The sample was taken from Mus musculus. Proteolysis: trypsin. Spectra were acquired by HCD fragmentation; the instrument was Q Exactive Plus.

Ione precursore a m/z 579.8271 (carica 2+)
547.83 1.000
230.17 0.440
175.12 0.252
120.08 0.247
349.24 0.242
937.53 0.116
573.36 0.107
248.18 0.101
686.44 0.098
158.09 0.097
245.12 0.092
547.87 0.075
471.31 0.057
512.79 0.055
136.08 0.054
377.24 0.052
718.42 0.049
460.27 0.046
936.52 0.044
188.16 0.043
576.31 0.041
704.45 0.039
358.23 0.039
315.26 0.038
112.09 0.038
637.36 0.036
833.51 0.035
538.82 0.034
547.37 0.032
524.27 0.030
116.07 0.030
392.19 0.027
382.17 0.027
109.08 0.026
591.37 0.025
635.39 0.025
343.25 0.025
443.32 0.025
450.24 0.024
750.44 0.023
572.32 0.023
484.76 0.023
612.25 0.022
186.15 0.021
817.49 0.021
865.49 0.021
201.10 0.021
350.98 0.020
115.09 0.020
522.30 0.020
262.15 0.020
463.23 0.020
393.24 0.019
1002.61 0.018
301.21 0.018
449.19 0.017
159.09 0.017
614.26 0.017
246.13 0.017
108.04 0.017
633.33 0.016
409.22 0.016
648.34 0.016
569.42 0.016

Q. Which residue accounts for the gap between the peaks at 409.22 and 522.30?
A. It works out to 113.08, which fits leucine or isoleucine (L/I) (residue mass 113.08).

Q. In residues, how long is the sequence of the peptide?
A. Peptide length = 7 residues.

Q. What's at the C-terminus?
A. Arginine (R).

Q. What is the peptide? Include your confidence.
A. (tmt)-FM(ox)LLFSR (0.99)

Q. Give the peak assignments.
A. 175.12 -> y1, 262.15 -> y2, 409.22 -> y3, 522.30 -> y4, 635.39 -> y5, 377.24 -> b1, 524.27 -> b2, 637.36 -> b3, 750.44 -> b4, 158.09 -> y1-NH3, 245.12 -> y2-NH3, 392.19 -> y3-NH3, 718.42 -> y6-CH4SO, 460.27 -> b2-CH4SO, 573.36 -> b3-CH4SO, 686.44 -> b4-CH4SO, 833.51 -> b5-CH4SO, 349.24 -> a1, 547.83 -> precursor-CH4SO++, 112.09 -> Imm-R-NH3, 120.08 -> Imm-F, 230.17 -> cleaved tag

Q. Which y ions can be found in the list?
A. y1, y2, y3, y4 and y5.

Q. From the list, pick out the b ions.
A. b1, b2, b3 and b4.